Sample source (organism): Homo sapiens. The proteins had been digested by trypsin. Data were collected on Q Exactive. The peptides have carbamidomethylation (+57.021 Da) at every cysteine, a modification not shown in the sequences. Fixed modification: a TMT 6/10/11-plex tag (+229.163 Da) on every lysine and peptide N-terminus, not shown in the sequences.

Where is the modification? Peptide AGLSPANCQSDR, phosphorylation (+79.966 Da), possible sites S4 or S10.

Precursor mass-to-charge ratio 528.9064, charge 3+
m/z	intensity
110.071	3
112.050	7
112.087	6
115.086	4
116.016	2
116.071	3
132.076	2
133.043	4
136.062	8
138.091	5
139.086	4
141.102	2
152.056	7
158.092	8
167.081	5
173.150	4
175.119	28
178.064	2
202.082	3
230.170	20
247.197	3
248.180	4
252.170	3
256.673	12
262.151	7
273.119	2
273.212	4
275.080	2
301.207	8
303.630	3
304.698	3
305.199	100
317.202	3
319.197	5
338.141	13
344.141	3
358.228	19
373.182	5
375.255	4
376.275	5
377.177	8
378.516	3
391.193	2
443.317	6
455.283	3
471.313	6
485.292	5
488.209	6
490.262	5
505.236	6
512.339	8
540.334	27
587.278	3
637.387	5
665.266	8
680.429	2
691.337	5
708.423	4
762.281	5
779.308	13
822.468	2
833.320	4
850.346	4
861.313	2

The modification is located at S4, i.e. AGLS(+79.97)PANCQSDR. Placement on S4 fits y3 at 377.177, y5 at 665.266 and y6 at 779.308; placement on S10 does not.

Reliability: 0.99
Peaks accounted for: [(112.087, "imm. R-NH3"), (133.043, "imm. C(cam)"), (158.092, "y1-NH3"), (175.119, "y1"), (230.170, "whole tag"), (273.119, "y2-NH3"), (273.212, "a1"), (301.207, "b1"), (358.228, "b2"), (377.177, "y3"), (443.317, "a3"), (471.313, "b3"), (488.209, "y4-NH3"), (505.236, "y4"), (540.334, "b4-H3PO4"), (637.387, "b5-H3PO4"), (665.266, "y5"), (708.423, "b6-H3PO4"), (762.281, "y6-NH3"), (779.308, "y6"), (822.468, "b7-H3PO4"), (833.320, "y7-NH3"), (850.346, "y7")]